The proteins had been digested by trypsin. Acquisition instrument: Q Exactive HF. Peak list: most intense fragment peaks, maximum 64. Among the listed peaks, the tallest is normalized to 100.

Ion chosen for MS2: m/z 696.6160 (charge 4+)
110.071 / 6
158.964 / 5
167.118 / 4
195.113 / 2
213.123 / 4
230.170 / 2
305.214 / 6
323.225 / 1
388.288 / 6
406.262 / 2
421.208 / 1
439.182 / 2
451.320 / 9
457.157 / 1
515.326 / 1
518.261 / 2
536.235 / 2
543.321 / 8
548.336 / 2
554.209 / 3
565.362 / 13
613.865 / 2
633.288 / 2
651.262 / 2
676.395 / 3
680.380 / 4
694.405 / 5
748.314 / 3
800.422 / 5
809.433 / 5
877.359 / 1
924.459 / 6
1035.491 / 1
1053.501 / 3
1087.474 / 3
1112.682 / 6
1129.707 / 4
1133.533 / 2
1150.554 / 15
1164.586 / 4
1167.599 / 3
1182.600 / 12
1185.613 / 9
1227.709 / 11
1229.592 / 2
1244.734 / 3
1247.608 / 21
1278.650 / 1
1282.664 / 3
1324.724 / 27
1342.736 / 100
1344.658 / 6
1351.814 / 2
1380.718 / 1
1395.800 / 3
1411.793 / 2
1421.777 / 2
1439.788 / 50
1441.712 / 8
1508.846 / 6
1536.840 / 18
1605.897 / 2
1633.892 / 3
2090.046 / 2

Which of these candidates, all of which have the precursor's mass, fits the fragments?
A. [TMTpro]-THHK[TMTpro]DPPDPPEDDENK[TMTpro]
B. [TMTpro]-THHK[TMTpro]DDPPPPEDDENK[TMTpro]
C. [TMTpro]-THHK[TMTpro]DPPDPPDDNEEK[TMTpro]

B, [TMTpro]-THHK[TMTpro]DDPPPPEDDENK[TMTpro].

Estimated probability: 99%
Ion assignments:
110.071: imm(H)
167.118: internal PP-CO
195.113: internal PP
305.214: cleaved tag
406.262: b1
421.208: internal PPPE
439.182: internal PPED
451.320: y1
457.157: internal PEDD
515.326: a2
518.261: internal PPPPE
536.235: internal PPPED
543.321: b2
548.336: y2-NH3
554.209: internal PPEDD
565.362: y2
633.288: internal PPPPED
651.262: internal PPPEDD
676.395: y3-H2O
680.380: b3
694.405: y3
800.422: internal HK[TMTpro]DD
809.433: y4
924.459: y5
1035.491: y6-H2O
1053.501: y6
1112.682: b4
1133.533: y7-NH3
1150.554: y7
1227.709: b5
1229.592: y8-H2O
1247.608: y8
1324.724: b6-H2O
1342.736: b6
1344.658: y9
1411.793: a7
1421.777: b7-H2O
1439.788: b7
1441.712: y10
1508.846: a8
1536.840: b8
1605.897: a9
1633.892: b9
2090.046: b13